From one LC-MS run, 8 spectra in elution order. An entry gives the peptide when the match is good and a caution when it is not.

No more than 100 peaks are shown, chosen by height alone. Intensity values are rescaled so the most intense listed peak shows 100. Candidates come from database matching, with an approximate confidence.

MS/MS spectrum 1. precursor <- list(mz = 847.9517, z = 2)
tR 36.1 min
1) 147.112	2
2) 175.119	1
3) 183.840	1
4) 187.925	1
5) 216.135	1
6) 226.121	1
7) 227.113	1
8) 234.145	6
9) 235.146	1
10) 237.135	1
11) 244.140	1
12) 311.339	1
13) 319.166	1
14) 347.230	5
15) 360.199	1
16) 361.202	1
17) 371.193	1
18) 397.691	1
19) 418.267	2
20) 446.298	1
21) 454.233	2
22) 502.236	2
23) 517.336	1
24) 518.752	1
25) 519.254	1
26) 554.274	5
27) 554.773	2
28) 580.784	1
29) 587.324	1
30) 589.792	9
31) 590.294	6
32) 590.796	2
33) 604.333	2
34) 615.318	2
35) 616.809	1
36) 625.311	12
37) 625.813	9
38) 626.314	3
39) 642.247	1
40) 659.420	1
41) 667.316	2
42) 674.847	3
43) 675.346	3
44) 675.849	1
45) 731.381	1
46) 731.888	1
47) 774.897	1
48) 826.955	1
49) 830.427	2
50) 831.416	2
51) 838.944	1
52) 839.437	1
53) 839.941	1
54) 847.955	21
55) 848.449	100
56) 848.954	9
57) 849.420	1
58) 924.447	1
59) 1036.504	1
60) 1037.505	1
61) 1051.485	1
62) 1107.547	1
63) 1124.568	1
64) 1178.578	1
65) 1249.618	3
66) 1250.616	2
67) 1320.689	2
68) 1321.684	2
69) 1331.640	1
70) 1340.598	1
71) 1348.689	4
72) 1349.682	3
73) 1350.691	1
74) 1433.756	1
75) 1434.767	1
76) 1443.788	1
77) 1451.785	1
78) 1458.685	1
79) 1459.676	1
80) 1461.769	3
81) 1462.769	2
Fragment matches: 847.955 (p^2) | 625.311 (b(12)^2) | 589.792 (b(11)^2) | 625.813 (b(12)^2 M+1) | 234.145 (y(2)) | 590.294 (b(11)^2 M+1) | 554.274 (b(10)^2) | 347.230 (y(3)) | 1348.689 (b(13)) | 674.847 (b(13)^2) | 626.314 (b(12)^2 M+2) | 1349.682 (b(13) M+1) | 1461.769 (b(14)) | 1249.618 (b(12)) | 675.346 (b(13)^2 M+1) | 1462.769 (b(14) M+1) | 1320.689 (a(13)) | 554.773 (b(10)^2 M+1) | 1250.616 (b(12) M+1) | 147.112 (y(1)) | 590.796 (b(11)^2 M+2) | 454.233 (b(8)^2) | 1321.684 (a(13) M+1) | 1036.504 (b(9)) | 1178.578 (b(11)) | 518.752 (b(9)^2) | 446.298 (y(4)) | 1434.767 (y(14)-NH3) | 838.944 (p-H2O^2) | 675.849 (b(13)^2 M+2) | 1433.756 (y(14)-H2O) | 227.113 (b(2)-NH3) | 731.888 (b(14)^2 M+1) | 517.336 (y(5)) | 519.254 (b(9)^2 M+1) | 1037.505 (b(9) M+1) | 244.140 (b(2)) | 216.135 (y(2)-H2O) | 616.809 (b(12)-NH3^2) | 1451.785 (y(14)) | 1107.547 (b(10)) | 580.784 (b(11)-H2O^2) | 731.381 (b(14)^2) | 1350.691 (b(13) M+2) | 774.897 (b(15)^2) | 235.146 (y(2) M+1) | 1331.640 (b(13)-NH3) | 659.420 (y(7))
Candidate peptides:
* SRPVGHC(+57.02)LEAAAVLSK (0.99)

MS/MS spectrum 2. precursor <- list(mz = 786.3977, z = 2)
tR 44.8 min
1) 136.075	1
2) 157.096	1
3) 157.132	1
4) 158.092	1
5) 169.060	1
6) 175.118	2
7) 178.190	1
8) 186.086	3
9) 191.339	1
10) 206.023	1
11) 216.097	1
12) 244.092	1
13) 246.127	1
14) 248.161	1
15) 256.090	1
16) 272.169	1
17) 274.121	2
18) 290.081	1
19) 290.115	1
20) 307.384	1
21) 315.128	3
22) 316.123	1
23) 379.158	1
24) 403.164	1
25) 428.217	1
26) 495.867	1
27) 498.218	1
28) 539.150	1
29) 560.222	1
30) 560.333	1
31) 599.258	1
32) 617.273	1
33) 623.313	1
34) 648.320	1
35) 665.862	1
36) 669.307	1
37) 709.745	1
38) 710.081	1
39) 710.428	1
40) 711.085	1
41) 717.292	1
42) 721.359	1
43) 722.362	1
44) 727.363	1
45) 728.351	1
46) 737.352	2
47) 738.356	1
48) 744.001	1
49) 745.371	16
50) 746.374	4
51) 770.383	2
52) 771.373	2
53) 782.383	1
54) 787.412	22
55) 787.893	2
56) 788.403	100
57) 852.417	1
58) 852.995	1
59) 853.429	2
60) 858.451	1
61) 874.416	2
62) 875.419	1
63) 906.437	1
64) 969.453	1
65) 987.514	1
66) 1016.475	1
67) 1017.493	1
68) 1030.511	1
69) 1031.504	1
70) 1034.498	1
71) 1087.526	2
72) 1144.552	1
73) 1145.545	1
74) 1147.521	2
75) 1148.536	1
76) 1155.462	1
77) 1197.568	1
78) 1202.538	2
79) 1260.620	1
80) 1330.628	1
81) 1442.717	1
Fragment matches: none
Candidate peptides: unassigned

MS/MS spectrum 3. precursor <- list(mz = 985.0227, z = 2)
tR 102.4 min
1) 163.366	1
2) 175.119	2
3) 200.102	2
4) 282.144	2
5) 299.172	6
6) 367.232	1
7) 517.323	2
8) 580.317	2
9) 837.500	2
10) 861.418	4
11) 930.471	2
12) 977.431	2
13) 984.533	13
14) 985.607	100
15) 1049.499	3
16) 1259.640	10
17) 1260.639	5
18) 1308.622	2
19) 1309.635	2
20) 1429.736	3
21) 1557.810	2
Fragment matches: 1259.640 (y(11)) | 299.172 (b(3)) | 1260.639 (y(11) M+1) | 861.418 (y(7)) | 1429.736 (y(13)) | 1049.499 (y(9)) | 200.102 (b(2)) | 580.317 (b(7)-NH3) | 1557.810 (y(15)) | 282.144 (b(3)-NH3)
Candidate peptides:
* QAVLGAGLPISTPC(+57.02)T(+27.99)TINK (0.20)
* QAVLGAGLPISTPC(+57.02)TT(+27.99)INK (0.20)
* something else (0.60)

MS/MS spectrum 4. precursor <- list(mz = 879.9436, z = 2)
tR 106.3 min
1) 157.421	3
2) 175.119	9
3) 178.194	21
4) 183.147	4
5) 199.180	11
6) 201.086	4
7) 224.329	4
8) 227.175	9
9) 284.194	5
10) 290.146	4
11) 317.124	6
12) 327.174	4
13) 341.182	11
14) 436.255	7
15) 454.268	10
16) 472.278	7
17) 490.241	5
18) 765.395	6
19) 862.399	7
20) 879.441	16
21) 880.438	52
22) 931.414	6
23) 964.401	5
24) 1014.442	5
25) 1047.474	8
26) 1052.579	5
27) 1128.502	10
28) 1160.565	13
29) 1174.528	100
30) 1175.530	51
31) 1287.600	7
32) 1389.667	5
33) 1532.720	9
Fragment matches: 1174.528 (y(9)) | 1175.530 (y(9) M+1) | 199.180 (a(2)) | 454.268 (b(5)-H2O) | 1532.720 (y(13)) | 175.119 (y(1)) | 227.175 (b(2)) | 472.278 (b(5)) | 1287.600 (y(10)) | 964.401 (y(7)) | 490.241 (y(3)) | 284.194 (b(3))
Candidate peptides:
* LLGSTIPLC(+57.02)S(+27.99)AQWER (0.85)
* something else (0.15)

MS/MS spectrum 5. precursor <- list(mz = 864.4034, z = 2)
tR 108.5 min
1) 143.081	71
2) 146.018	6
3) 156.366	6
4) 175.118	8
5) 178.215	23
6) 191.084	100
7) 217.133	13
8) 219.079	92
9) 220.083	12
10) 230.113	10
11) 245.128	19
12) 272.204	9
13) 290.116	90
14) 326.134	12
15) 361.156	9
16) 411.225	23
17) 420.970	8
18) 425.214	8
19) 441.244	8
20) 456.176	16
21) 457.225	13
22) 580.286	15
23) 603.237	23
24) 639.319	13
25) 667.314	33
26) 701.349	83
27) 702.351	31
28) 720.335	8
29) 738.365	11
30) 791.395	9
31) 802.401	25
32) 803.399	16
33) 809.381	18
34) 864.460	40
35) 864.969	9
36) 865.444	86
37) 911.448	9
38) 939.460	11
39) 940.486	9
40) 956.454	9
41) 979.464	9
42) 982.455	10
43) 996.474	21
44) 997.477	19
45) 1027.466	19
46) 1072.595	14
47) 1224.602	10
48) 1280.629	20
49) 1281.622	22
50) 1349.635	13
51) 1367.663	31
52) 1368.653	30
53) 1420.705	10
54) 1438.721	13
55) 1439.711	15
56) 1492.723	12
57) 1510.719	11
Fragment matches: 191.084 (a(2)) | 219.079 (b(2)) | 290.116 (b(3)) | 701.349 (y(6)) | 143.081 (AA internal) | 702.351 (y(6) M+1) | 1367.663 (y(13)) | 802.401 (y(7)) | 1281.622 (y(12) M+1) | 996.474 (y(9)) | 1280.629 (y(12)) | 997.477 (y(9) M+1) | 1027.466 (b(11)) | 245.128 (PF internal) | 803.399 (y(7) M+1) | 457.225 (y(4)) | 1349.635 (y(13)-H2O) | 1438.721 (y(14)) | 217.133 (PF-CO internal) | 326.134 (VD(-18.01)E internal) | 220.083 (b(2) M+1) | 1492.723 (y(15)-NH3) | 939.460 (y(8)) | 230.113 (AAS internal) | 1420.705 (y(14)-H2O) | 361.156 (b(4))
Candidate peptides:
* SMAASGNLGHTPFVD(-18.01)EL (0.75)
* SMAASGNLGHTPFVDE(-18.01)L (0.10)
* something else (0.15)

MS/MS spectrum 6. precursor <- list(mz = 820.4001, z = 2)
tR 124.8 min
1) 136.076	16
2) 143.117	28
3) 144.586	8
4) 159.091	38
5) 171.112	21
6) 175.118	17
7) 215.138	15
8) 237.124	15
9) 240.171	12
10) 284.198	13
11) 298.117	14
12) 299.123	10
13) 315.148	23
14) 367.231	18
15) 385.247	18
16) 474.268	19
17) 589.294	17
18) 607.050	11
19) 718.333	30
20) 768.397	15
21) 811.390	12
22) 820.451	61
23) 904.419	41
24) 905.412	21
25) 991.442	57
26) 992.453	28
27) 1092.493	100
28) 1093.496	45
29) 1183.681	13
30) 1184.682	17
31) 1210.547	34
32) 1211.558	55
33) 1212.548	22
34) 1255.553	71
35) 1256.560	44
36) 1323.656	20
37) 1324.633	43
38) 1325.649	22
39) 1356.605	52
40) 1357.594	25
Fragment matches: 1092.493 (y(9)) | 1255.553 (y(10)) | 991.442 (y(8)) | 1356.605 (y(11)) | 1093.496 (y(9) M+1) | 1256.560 (y(10) M+1) | 904.419 (y(7)) | 159.091 (immonium W) | 718.333 (y(6)) | 992.453 (y(8) M+1) | 143.117 (a(2)) | 171.112 (b(2)) | 474.268 (y(4)) | 385.247 (b(4)) | 367.231 (b(4)-H2O) | 175.118 (y(1)) | 589.294 (y(5)) | 136.076 (immonium Y) | 215.138 (LT internal) | 284.198 (b(3)) | 811.390 (p-H2O^2)
Candidate peptides:
* GLLTYTSWEDALS(+27.99)R (0.85)
* something else (0.15)

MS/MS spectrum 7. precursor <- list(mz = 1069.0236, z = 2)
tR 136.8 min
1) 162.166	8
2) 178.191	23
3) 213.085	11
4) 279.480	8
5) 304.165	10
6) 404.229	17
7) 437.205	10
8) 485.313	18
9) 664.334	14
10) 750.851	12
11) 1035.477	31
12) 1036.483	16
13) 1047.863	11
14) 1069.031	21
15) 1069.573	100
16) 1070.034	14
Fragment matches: 1035.477 (b(10)) | 1069.031 (p^2) | 1036.483 (b(10) M+1) | 664.334 (y(7)) | 437.205 (y(4)) | 304.165 (FGV internal)
Candidate peptides:
* GATDIDKNGYPDLIVGAFGVD (0.60)
* something else (0.40)

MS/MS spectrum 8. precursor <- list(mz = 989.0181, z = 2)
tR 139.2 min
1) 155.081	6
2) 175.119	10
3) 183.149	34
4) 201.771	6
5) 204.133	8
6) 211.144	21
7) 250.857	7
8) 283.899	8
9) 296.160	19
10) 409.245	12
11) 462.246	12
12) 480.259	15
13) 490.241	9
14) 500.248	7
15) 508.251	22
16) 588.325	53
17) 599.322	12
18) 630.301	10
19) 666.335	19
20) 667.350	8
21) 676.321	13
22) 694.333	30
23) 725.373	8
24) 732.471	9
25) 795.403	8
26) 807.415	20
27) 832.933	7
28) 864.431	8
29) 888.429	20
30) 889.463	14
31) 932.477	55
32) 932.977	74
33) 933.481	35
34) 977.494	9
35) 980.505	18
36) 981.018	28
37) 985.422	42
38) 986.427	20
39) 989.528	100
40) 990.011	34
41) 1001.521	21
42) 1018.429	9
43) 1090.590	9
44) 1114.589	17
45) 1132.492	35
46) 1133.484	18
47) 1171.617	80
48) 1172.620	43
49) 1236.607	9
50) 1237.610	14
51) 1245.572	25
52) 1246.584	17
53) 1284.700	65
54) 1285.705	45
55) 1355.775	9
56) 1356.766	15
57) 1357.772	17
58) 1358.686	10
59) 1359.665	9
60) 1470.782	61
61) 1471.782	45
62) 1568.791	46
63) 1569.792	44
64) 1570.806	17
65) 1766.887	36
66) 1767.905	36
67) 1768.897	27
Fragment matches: 932.977 (y(17)^2 M+1) | 932.477 (y(17)^2) | 1568.791 (y(14)) | 1569.792 (y(14) M+1) | 985.422 (y(9)) | 1767.905 (y(16) M+1) | 1766.887 (y(16)) | 933.481 (y(17)^2 M+2) | 1132.492 (y(10)) | 183.149 (a(2)) | 1768.897 (y(16) M+2) | 1245.572 (y(11)) | 211.144 (b(2)) | 986.427 (y(9) M+1) | 296.160 (PPT internal) | 980.505 (p-NH3^2) | 1246.584 (y(11) M+1) | 1570.806 (y(14) M+2) | 409.245 (b(4)) | 175.119 (y(1)) | 732.471 (b(7))
Candidate peptides:
* LPPTPLLLFPEEEATN(-17.03)GR (0.35)
* something else (0.65)

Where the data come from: Species of origin: Homo sapiens. Sample details: material: retinal pigment epithelium, organelle-enriched fraction; clinical group: no AMD (Minnesota Grading System stage 1). Cleaved with trypsin. The data come from Orbitrap Fusion Lumos.